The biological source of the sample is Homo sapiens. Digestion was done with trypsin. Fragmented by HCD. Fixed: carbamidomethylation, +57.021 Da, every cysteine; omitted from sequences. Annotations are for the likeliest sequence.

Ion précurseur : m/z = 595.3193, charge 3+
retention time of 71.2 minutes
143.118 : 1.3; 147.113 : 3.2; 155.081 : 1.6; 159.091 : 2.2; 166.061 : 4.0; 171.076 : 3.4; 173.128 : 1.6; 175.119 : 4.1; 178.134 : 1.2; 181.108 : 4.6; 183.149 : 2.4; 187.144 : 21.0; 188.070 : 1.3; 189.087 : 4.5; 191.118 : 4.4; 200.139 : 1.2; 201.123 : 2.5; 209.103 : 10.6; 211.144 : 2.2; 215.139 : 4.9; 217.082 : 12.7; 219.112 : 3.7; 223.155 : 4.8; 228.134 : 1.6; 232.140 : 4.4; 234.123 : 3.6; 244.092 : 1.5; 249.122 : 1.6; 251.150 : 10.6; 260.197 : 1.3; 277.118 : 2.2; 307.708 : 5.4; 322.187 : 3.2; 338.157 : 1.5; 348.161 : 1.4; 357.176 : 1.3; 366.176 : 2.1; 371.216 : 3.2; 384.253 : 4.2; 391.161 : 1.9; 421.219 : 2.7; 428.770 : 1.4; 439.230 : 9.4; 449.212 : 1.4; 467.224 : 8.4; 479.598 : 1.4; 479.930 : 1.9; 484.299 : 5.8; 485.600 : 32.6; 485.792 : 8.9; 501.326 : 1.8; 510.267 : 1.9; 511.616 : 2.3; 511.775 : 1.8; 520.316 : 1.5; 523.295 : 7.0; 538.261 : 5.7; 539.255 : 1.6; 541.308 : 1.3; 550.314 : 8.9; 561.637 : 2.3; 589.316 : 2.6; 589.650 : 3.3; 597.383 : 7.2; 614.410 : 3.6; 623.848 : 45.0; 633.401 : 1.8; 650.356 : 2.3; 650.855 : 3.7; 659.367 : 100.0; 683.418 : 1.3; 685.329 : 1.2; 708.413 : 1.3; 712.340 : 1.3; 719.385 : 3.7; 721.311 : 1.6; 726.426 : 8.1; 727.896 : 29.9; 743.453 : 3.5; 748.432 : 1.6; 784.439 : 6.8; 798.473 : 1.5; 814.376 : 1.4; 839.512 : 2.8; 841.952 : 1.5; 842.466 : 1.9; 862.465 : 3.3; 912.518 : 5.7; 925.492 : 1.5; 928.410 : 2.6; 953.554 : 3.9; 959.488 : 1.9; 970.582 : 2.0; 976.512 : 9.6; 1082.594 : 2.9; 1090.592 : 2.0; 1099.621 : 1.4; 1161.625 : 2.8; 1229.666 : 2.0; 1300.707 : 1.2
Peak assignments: y1 +R at 175.119, y2 +G at 232.140, y4 +IR at 501.326, y5 +I at 614.410, y5 2+ at 307.708, y6 +E at 743.453, y7 2+ +L at 428.770, y8 +N at 970.582, y8 2+ at 485.792, y9 +E at 1099.621, y9 2+ at 550.314, y10 2+ +F at 623.848, y11 2+ +A at 659.367, y12 2+ +H at 727.896, y12 3+ at 485.600, y13 2+ +L at 784.439, y13 3+ at 523.295, y14 2+ +D at 841.952, y14 3+ at 561.637, b2 +TD at 217.082, b4 +LH at 467.224, b5 +A at 538.261, b6 +F at 685.329, b7 +E at 814.376, b8 +N at 928.410, y3-NH3 at 371.216, y4-NH3 at 484.299, y5-NH3 at 597.383, y6-NH3 at 726.426, y7-NH3 at 839.512, y8-NH3 at 953.554, y9-NH3 at 1082.594, y9-H2O 2+ at 541.308, y10-NH3 at 1229.666, y11-NH3 at 1300.707, y11-H2O 2+ at 650.356, y11-NH3 2+ at 650.855, y12-NH3 2+ at 719.385, b4-H2O at 449.212, a2 at 189.087, a4 at 439.230, a5 at 510.267, parent-H2O 3+ at 589.316, int. HA-CO at 181.108, int. AF-CO at 191.118, int. NL-CO at 200.139, int. HA at 209.103, int. AF at 219.112, int. LH-CO at 223.155, int. NL at 228.134, int. EN at 244.092, int. FE-CO at 249.122, int. LH at 251.150, int. FE at 277.118, int. LHA at 322.187, int. ENL at 357.176, int. DLH at 366.176, int. FEN at 391.161, parent-H2O 3+ iso1 at 589.650
First choice: TDLHAFENLEIIRGR
Certainty: near certain
Mods: none
Molecular formula: C78H126N24O24
Share of listed intensity explained: 79%
Cleavages seen: 13 of 14
Protein: Epidermal growth factor receptor (EGFR, P00533)
Position in protein: 415-429
Taxon: Homo sapiens
Order taken from the database: I12-R13